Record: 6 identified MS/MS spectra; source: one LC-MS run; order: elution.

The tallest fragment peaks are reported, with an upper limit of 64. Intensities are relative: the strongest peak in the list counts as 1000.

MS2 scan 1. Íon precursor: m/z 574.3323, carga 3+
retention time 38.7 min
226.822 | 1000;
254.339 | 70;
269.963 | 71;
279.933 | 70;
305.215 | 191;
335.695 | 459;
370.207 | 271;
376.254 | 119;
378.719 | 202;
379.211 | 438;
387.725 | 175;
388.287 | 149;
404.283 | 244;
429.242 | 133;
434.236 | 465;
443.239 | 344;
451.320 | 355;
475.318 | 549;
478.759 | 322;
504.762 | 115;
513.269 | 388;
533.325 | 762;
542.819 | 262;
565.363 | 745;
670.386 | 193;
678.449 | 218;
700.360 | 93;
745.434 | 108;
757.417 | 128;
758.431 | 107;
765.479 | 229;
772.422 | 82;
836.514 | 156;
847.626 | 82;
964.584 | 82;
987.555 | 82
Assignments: {"b2": 533.325, "y2": 565.363, "b5-H2O^2+": 434.236, "b3^2+": 335.695, "b4^2+": 379.211, "b7-H2O^2+": 513.269, "y1": 451.320, "b5^2+": 443.239, "b6^2+": 478.759, "b4-H2O^2+": 370.207, "b1": 404.283, "y4": 765.479, "y3": 678.449, "b3": 670.386, "cleaved tag": 305.215, "y5": 836.514, "b4": 757.417}
Peptide call: [TMTpro]-VEHSQASINK[TMTpro]
Conf.: 99%
Could also be: none close
Molecular formula: C62[13C]14H127N17[15N]4O23
Residues whose order the peaks leave open: none

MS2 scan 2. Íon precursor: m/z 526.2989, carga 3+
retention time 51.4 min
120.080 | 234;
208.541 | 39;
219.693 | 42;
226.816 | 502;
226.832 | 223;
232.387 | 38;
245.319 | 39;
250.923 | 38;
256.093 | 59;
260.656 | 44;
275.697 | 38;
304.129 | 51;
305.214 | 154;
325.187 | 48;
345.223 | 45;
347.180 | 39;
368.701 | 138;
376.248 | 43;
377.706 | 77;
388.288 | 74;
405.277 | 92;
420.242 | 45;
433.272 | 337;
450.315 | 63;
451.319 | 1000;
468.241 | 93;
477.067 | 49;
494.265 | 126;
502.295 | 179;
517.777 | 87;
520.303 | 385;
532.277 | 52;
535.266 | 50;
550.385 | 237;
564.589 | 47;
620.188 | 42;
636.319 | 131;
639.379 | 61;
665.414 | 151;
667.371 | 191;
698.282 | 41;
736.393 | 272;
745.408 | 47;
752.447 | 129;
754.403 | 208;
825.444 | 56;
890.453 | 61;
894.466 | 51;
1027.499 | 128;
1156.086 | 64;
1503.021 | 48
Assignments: {"y1": 451.319, "b2": 520.303, "b1": 433.272, "b4-H2O": 736.393, "y2": 550.385, "imm(F)": 120.080, "b4": 754.403, "b3": 667.371, "b2-H2O": 502.295, "cleaved tag": 305.214, "y3": 665.414, "y4": 752.447, "b7": 1027.499, "a1": 405.277, "a3": 639.379, "b5": 825.444, "b6-H2O": 894.466, "y2^2+": 275.697}
Peptide call: [TMTpro]-QSFSASDVK[TMTpro]
Conf.: 99%
Could also be: none close
Molecular formula: C57[13C]14H115N13[15N]4O22
Residues whose order the peaks leave open: none

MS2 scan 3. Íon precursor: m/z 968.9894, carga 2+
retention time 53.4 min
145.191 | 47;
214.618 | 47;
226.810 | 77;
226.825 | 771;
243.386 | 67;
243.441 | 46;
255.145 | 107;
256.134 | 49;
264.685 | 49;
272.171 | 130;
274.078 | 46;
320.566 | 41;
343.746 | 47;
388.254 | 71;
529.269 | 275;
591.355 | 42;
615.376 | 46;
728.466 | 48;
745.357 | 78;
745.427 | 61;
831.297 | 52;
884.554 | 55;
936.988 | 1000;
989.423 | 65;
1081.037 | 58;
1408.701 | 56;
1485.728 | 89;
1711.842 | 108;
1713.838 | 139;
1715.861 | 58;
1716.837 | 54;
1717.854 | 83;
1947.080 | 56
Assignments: {"parent-CH4SO^2+": 936.988, "y4": 529.269, "y2": 272.171, "y2-NH3": 255.145, "y15": 1485.728, "y9": 989.423, "b12": 1408.701, "b7-CH4SO": 884.554, "b4-CH4SO": 615.376}
Peptide call: [TMTpro]-M[Oxidation]GGLLGVSNGSDQEPR
Conf.: 90%
Could also be: none close
Molecular formula: C73[13C]7H134N22[15N]2O29S
Residues whose order the peaks leave open: G2-V7, S8-D12, Q13-E14, P15-R16

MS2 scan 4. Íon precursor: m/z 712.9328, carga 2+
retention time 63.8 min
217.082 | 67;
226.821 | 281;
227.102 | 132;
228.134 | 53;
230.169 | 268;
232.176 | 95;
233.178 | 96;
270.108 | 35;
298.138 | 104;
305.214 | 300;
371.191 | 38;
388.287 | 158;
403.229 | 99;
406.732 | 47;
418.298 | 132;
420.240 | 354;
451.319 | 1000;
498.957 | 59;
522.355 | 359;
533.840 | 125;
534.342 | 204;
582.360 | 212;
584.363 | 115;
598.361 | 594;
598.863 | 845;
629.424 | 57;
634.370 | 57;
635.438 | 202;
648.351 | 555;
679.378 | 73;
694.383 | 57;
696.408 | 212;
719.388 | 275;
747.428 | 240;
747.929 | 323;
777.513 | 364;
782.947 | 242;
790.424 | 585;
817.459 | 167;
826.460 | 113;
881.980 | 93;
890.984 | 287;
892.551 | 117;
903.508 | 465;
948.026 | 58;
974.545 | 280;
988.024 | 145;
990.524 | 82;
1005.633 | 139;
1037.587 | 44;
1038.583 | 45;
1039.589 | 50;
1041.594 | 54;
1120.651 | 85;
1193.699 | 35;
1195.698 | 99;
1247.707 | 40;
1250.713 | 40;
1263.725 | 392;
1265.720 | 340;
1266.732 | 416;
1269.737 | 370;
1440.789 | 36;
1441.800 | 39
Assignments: {"y1": 451.319, "b5": 790.424, "b3": 648.351, "b6": 903.508, "y5": 777.513, "y2": 522.355, "b1": 420.240, "cleaved tag": 305.214, "b7": 974.545, "b4": 719.388, "y3": 635.438, "y7": 1005.633, "int. LDAA": 371.191}
Peptide call: [TMTpro]-DLDAALAK[TMTpro]
Conf.: 99%
Could also be: none close
Molecular formula: C51[13C]14H111N11[15N]4O19
Residues whose order the peaks leave open: L2-D3

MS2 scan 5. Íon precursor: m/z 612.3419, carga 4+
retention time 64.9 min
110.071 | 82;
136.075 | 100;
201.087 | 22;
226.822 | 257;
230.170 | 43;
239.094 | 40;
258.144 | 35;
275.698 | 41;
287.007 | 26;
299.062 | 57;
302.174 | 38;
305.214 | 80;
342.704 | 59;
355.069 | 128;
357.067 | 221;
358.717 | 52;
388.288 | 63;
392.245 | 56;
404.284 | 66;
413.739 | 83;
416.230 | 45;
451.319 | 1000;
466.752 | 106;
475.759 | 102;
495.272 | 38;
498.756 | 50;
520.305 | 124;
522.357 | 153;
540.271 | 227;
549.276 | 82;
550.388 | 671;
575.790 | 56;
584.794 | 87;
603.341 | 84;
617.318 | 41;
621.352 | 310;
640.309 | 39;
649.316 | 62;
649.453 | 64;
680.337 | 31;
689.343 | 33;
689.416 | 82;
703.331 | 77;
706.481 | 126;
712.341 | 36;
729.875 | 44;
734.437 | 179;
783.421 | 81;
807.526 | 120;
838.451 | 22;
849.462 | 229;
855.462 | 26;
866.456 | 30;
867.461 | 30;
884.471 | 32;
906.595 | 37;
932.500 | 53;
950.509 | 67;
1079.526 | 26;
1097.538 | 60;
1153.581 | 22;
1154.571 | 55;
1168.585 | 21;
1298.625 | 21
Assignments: {"y1": 451.319, "y2": 550.388, "b3": 621.352, "b5": 849.462, "b4": 734.437, "y4": 706.481, "b2": 520.305, "y5": 807.526, "b3-H2O": 603.341, "cleaved tag": 305.214, "b6": 950.509, "y3": 649.453, "b7": 1097.538, "b1": 392.245, "b6-H2O": 932.500, "y2^2+": 275.698, "y6": 906.595, "int. VTG": 258.144, "b7-H2O": 1079.526, "int. AE": 201.087, "b8": 1168.585}
Peptide call: [TMTpro]-SQTLDTM[Oxidation]AEGSVVTGVVK[TMTpro]
Conf.: 99%
Could also be: none close
Molecular formula: C92[13C]14H182N22[15N]4O36S
Residues whose order the peaks leave open: E9-V12

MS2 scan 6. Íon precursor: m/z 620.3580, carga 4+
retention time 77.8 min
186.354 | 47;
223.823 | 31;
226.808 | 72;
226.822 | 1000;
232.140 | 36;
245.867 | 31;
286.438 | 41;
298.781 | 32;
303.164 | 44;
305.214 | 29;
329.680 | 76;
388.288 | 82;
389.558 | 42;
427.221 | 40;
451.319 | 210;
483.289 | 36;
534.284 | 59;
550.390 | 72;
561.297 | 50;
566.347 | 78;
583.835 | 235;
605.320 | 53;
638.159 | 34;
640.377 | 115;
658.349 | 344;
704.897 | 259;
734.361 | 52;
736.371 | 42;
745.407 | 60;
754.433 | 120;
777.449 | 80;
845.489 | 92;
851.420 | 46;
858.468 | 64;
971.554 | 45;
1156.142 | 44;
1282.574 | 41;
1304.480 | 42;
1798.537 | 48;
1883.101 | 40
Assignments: {"y6": 658.349, "b7^2+": 704.897, "b5^2+": 583.835, "b8^2+": 754.433, "b6^2+": 640.377, "b10-H2O^2+": 845.489, "y6^2+": 329.680, "y8": 858.468, "b2": 534.284, "b3": 605.320, "b4": 734.361, "y5": 561.297, "y9": 971.554, "int. PSIE": 427.221, "y2": 232.140, "cleaved tag": 305.214}
Peptide call: [TMTpro]-NDAEK[TMTpro]IEVLSIPSIEGR
Conf.: 99%
Could also be: none close
Molecular formula: C96[13C]14H186N24[15N]4O35
Residues whose order the peaks leave open: N1-D2, S10-I11, S13-E15, G16-R17

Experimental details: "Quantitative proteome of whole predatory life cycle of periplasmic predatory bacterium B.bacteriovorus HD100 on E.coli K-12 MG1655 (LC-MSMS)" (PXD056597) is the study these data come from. The sample was prepared from Bdellovibrio bacteriovorus HD100. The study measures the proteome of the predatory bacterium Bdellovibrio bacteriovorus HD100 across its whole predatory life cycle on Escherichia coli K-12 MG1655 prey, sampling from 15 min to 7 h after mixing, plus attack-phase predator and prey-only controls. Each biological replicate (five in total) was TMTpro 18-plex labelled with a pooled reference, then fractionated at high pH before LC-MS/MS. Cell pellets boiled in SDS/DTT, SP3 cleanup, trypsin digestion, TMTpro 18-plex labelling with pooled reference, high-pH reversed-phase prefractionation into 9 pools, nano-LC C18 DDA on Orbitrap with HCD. Recorded for this sample: strain: HD100 and K-12 MG1655; material: cell pellet; genotype: wild type; medium: Ca/HEPES buffer. Proteins were subjected to digestion with trypsin. Tandem mass spectra were obtained on Orbitrap Fusion Lumos.